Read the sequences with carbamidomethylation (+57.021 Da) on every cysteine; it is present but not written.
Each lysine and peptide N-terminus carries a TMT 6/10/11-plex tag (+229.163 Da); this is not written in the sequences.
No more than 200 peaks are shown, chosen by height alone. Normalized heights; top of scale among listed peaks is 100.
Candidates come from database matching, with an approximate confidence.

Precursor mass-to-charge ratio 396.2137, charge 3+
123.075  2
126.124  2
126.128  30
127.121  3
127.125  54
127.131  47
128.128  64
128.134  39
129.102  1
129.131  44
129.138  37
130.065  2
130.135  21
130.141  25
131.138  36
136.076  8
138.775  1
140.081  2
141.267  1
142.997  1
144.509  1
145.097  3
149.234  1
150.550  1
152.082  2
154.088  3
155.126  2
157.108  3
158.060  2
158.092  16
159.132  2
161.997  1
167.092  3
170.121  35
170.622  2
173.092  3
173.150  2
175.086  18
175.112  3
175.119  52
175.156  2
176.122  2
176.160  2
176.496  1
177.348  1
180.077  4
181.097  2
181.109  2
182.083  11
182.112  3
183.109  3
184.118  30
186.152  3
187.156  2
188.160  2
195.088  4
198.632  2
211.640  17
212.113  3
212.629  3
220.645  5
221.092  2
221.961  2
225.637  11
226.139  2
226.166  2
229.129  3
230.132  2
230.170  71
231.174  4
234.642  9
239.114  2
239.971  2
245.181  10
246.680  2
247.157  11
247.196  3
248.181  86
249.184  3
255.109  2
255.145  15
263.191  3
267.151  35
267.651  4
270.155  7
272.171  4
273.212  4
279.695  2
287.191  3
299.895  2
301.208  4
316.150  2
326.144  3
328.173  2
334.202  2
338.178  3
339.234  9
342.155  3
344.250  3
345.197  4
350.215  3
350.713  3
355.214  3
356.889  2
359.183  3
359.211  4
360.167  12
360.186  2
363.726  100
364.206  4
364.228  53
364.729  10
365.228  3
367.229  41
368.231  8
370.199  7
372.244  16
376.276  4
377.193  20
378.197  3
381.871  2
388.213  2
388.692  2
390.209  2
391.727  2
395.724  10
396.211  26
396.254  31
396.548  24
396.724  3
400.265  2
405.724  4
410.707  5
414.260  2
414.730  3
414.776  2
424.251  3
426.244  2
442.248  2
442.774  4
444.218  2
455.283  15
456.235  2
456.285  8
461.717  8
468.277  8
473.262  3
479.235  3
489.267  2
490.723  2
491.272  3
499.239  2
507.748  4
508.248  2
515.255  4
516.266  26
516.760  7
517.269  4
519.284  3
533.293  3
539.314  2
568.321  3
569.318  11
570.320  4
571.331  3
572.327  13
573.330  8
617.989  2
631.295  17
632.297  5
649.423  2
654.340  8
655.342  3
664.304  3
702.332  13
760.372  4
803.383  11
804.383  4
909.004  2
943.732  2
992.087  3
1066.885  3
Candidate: HTADRW[Oxidation]R (90%)
Elemental formula: C48[13C]4H80N17[15N]O14
Mass error: -1.1 ppm
Share of listed intensity explained: 53%
Bonds covered: 6 of 6
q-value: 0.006
Precursor neutral mass: 1185.619 Da
Residues the ladder does not order: none
Peak labels: reporter = 126.124, reporter = 126.128, reporter = 127.121, reporter = 127.125, reporter = 127.131, reporter = 128.128, reporter = 128.134, reporter = 129.131, reporter = 129.138, reporter = 130.135, reporter = 130.141, reporter = 131.138, y1-H2O = 157.108, y1-NH3 = 158.092, y1 = 175.119, y1 isotope = 176.122, b1^2 = 184.118, b2-H2O^2 = 225.637, b2-H2O^2 isotope = 226.139, whole tag = 230.170, whole tag isotope = 231.174, b2^2 = 234.642, y3^2 = 267.151, y3^2 isotope = 267.651, y4-NH3^2 = 316.150, a1 = 339.234, y2-H2O = 359.183, y2-NH3 = 360.167, b1 = 367.229, b1 isotope = 368.231, y2 = 377.193, y2 isotope = 378.197, p-H2O^3 = 390.209, p^3 = 396.211, p^3 isotope = 396.548, b5^2 = 405.724, y6^2 = 410.707, internal-TADR = 444.218, b2 = 468.277, y3-NH3 = 516.266, y3-NH3 isotope = 517.269, y3 = 533.293, b3 = 539.314, y4-NH3 = 631.295, y4-NH3 isotope = 632.297, b4 = 654.340, b4 isotope = 655.342, y5-NH3 = 702.332, y6-NH3 = 803.383, y6-NH3 isotope = 804.383

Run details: The sample under study is from Homo sapiens. Recorded for this sample: material: lung tissue; clinical group: never-smoker lung adenocarcinoma without EGFR or ALK alteration; extract: tryptic peptides, high-pH reversed-phase fraction, global proteome; fraction: 1. The enzyme used for digestion was trypsin. Fragmentation by HCD; spectra measured on Q Exactive.